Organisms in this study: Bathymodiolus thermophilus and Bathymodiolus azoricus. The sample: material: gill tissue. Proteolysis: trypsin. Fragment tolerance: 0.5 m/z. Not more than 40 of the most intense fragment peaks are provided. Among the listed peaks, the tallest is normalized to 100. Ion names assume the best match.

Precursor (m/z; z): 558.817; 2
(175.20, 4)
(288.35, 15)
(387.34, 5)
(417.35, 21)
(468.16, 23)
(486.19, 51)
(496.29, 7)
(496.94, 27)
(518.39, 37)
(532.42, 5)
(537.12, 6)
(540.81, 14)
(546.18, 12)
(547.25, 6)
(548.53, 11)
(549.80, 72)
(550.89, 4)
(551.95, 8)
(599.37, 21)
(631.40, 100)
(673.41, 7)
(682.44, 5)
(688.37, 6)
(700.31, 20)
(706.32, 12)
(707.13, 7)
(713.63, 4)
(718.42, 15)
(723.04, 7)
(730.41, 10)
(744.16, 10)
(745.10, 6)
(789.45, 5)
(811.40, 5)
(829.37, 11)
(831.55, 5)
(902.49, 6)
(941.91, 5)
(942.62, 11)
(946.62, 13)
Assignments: 175.20 is y1; 288.35 is y2; 387.34 is b4; 417.35 is y3; 468.16 is b5-H2O; 486.19 is b5; 518.39 is y4; 549.80 is prec-H2O++; 599.37 is b6; 631.40 is y5; 682.44 is b7-H2O; 700.31 is b7; 730.41 is y6; 811.40 is b8-H2O; 829.37 is b8; 831.55 is y7; 942.62 is b9; 946.62 is y8
Assignment: GIDTVLTEIR
Conf.: very strong
Mods: none
Formula: C48H85N13O17
Theoretical neutral mass: 1115.6186 Da
Matched intensity: 69%
Bond coverage: 8 of 9
Measured neutral mass: 1115.619 Da